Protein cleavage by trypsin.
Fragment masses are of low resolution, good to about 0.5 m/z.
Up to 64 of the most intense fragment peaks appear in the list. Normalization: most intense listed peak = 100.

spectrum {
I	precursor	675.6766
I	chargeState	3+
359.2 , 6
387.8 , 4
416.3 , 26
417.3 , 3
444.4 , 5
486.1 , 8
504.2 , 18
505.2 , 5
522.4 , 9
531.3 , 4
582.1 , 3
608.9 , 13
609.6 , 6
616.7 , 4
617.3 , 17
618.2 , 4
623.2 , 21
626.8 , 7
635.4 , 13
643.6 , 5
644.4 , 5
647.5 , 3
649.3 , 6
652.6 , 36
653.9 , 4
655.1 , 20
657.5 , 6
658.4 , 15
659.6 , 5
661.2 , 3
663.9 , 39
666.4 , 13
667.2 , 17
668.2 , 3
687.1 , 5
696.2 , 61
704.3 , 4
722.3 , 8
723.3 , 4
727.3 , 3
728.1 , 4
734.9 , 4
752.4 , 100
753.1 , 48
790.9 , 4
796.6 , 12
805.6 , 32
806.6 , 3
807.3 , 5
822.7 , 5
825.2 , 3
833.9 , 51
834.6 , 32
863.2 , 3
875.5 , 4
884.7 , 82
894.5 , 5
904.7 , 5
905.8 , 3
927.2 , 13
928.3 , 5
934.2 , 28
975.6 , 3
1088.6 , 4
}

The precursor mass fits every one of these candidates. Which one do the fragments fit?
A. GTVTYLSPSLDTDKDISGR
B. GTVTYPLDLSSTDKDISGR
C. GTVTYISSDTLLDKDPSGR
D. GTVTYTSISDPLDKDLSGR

Answer: C

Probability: 99%
Labelled peaks: b4 359.2, y4 416.3, y4 M+1 417.3, b5-H2O or b10-H2O^2 504.2, b5 522.4, y5 531.3, y11^2 608.9, y17^3 623.2, b6 635.4, y12^2 652.6, y13^2 696.2, b7 722.3, b7 M+1 723.3, y14^2 752.4, b15-H2O^2 796.6, b15^2 805.6, y15^2 833.9, y16^2 884.7, y17^2 934.2